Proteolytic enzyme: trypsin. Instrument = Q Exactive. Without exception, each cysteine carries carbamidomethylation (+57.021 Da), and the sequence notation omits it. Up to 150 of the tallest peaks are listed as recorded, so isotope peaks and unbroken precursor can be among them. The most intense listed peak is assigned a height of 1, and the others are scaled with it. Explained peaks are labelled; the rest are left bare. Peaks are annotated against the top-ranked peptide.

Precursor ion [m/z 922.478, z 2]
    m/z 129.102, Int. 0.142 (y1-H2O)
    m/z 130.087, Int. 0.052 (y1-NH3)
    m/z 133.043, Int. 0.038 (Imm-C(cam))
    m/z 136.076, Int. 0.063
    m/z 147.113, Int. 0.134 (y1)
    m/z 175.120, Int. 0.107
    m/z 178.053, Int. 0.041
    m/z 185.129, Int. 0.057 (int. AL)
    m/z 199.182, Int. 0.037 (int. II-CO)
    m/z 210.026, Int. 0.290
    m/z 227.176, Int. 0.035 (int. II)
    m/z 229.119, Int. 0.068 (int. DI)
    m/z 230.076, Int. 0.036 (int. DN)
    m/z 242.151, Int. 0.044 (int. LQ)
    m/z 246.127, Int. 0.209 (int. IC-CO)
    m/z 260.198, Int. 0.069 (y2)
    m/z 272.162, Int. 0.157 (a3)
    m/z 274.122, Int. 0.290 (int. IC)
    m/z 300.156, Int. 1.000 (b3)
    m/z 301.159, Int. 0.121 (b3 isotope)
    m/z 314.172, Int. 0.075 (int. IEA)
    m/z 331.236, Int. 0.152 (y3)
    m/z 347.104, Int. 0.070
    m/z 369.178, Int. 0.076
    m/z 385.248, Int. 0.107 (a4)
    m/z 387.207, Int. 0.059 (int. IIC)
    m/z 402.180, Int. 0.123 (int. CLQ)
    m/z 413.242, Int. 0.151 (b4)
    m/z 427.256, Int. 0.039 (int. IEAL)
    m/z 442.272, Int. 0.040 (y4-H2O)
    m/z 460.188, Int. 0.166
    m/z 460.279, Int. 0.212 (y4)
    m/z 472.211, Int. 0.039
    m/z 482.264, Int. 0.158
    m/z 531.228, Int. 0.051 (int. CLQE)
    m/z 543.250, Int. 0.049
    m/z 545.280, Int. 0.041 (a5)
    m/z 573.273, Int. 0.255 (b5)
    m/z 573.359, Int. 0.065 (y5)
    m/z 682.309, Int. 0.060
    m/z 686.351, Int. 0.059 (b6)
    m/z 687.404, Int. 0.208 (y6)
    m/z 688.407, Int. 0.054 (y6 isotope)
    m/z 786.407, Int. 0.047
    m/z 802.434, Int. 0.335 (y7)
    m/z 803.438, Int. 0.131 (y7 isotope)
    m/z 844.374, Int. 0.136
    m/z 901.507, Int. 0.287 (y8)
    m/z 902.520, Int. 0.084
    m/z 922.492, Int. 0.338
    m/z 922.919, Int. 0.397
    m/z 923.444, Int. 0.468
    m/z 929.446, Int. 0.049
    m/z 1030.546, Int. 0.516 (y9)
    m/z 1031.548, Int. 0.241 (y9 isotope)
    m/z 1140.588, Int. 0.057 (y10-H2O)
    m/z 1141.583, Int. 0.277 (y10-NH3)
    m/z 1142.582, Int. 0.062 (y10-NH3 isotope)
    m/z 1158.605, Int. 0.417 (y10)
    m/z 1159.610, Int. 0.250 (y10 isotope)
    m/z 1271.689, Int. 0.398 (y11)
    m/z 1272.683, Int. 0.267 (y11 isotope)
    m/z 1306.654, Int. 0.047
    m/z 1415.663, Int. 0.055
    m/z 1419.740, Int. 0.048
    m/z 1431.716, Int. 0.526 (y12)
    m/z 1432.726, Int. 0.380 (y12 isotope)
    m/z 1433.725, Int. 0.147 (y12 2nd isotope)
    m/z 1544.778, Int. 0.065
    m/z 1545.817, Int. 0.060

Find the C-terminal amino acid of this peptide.
That is lysine (K).

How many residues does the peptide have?
The peptide has 16 residues.

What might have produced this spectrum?
ADIICLQEVDNIEALK (0.99)